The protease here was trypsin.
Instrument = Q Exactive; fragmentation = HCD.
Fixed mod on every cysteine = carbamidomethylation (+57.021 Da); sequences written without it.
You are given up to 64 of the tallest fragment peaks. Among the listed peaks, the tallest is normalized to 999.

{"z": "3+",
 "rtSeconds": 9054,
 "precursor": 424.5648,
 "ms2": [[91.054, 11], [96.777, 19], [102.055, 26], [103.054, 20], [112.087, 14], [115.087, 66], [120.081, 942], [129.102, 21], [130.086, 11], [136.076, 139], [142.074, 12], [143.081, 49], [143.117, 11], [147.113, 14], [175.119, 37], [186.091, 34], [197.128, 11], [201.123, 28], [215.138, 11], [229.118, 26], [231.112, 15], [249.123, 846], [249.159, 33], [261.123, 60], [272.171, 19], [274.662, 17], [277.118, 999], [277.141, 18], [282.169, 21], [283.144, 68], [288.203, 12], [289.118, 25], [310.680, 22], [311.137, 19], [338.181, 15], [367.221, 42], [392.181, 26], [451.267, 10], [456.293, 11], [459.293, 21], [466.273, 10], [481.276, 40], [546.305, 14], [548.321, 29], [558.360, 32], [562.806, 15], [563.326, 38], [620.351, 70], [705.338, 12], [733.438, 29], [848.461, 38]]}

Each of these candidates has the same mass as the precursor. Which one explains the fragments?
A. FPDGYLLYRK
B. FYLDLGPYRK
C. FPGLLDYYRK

B = FYLDLGPYRK.

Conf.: 99%
Annotated peaks: immonium R-NH3 at 112.087, immonium F at 120.081, y1-H2O+ at 129.102, y1-NH3+ at 130.086, immonium Y at 136.076, y1+ at 147.113, y4++ at 282.169, a2+ at 283.144, y5++ at 310.680, b2+ at 311.137, y6++ at 367.221, int(YLD) at 392.181, y3+ at 466.273, y8++ at 481.276, y4-NH3+ at 546.305, y9++ at 562.806, y4+ at 563.326, y5+ at 620.351, y6+ at 733.438, y7+ at 848.461